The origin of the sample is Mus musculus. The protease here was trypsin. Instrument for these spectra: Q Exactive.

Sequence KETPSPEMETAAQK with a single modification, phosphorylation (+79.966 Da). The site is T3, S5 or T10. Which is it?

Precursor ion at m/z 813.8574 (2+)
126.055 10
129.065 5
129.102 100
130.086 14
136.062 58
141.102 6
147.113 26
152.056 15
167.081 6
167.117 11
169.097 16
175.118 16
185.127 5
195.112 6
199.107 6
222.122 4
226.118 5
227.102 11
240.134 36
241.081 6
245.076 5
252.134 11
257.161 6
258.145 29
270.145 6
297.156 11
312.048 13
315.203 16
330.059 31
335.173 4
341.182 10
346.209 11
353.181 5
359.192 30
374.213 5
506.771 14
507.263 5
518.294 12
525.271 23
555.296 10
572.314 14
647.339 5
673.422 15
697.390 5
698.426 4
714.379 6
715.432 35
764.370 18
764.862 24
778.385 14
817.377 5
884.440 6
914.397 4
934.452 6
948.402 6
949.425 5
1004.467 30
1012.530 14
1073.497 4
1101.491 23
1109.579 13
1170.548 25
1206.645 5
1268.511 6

The peptide is KETPS(+79.97)PEMETAAQK, with the modification on S5. A modification at S5 accounts for b3 at 359.192 and y11 at 1268.511, whereas one at T3 does not. For y5 at 518.294, y7 at 778.385 and y9 at 1004.467, S5 gives a match and placement on T10 gives none.

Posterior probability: 99%
Assignments: 147.11 = y1 +K | 346.21 = y3 +AQ | 518.29 = y5 +TA | 647.34 = y6 +E | 778.39 = y7 +M | 1004.47 = y9 +PE | 1268.51 = y11 +PS(+79.97) | 258.15 = b2 +KE | 359.19 = b3 +T | 129.10 = y1-H2O | 130.09 = y1-NH3 | 257.16 = y2-H2O | 1073.50 = y10-H3PO4 | 1170.55 = y11-H3PO4 | 240.13 = b2-H2O | 341.18 = b3-H2O | 525.27 = b5-H3PO4 | 764.86 = p-H3PO4++